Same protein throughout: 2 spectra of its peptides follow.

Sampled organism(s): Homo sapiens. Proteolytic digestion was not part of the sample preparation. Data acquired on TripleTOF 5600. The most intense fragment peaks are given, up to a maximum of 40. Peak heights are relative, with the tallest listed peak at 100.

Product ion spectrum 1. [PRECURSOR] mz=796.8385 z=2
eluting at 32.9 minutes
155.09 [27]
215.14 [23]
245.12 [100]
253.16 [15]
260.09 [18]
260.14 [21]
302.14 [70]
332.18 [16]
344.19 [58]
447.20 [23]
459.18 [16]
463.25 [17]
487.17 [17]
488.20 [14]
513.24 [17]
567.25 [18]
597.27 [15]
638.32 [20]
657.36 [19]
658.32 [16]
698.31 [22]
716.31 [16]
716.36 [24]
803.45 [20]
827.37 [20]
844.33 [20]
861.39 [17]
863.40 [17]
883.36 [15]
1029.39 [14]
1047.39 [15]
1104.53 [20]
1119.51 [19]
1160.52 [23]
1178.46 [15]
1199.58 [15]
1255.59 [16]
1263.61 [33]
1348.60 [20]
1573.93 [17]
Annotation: 245.12 (y2); 302.14 (y3); 260.09 (b3); 488.20 (b5); 716.31 (b7); 1047.39 (b10); 1178.46 (b11); 1348.60 (b13); 698.31 (b7-H2O); 827.37 (b8-H2O); 1029.39 (b10-H2O); 447.20 (int DSMI); 459.18 (int DLDD)
Call: SGDLDDLEDSMIGPE, probability 0.99

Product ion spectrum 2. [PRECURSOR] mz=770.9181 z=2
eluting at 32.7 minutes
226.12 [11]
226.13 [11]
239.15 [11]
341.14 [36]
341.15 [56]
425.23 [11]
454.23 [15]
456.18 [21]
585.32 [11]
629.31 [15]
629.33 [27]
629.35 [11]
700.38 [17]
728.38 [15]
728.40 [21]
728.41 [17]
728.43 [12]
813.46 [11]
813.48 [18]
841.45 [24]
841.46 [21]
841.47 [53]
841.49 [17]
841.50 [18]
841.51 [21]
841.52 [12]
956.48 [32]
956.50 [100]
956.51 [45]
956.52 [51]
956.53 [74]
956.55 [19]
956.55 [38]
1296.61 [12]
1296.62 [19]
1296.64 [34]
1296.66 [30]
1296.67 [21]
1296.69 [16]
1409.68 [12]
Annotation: 585.32 (y5); 700.38 (y6); 813.46 (y7); 629.33 (b5); 728.40 (b6); 841.47 (b7); 956.51 (b8); 1296.64 (b11); 1409.68 (b12); 813.48 (a7); 341.15 (int DPQ); 425.23 (int VIDP); 454.23 (int IDPQ); 456.18 (int DPQD)
Call: IRETEVIDPQDLL, probability 0.99

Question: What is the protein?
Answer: Syndecan-4 (SDC4, P31431).

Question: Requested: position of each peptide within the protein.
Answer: IRETEVIDPQDLL (21-33), SGDLDDLEDSMIGPE (63-77).

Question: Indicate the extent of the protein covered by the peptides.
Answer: Sequence coverage: 28/198 residues, 14%.